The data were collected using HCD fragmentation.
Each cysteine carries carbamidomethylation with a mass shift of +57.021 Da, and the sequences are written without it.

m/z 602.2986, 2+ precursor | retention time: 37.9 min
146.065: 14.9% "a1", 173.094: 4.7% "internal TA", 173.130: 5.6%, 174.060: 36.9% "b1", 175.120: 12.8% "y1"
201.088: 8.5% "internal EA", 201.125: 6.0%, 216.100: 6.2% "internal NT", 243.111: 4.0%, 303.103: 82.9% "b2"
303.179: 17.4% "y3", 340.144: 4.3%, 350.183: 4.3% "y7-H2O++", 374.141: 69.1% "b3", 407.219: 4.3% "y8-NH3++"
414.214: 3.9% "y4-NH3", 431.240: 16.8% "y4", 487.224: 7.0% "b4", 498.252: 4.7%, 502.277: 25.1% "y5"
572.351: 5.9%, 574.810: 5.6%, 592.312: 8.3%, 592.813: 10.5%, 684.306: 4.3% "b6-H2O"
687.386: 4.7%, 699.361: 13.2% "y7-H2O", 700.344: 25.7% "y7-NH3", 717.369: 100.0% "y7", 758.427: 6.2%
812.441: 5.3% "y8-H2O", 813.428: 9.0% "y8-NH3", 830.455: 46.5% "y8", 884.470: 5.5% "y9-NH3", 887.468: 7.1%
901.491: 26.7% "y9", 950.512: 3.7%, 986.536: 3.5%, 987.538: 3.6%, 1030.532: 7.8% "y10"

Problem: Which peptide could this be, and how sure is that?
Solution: (+42.01)-MEALNTAQGAR
Confidence: 99%
Close rivals: none

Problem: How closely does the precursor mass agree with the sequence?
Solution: Compared with the calculated m/z (602.2930), the error amounts to +9.4 ppm.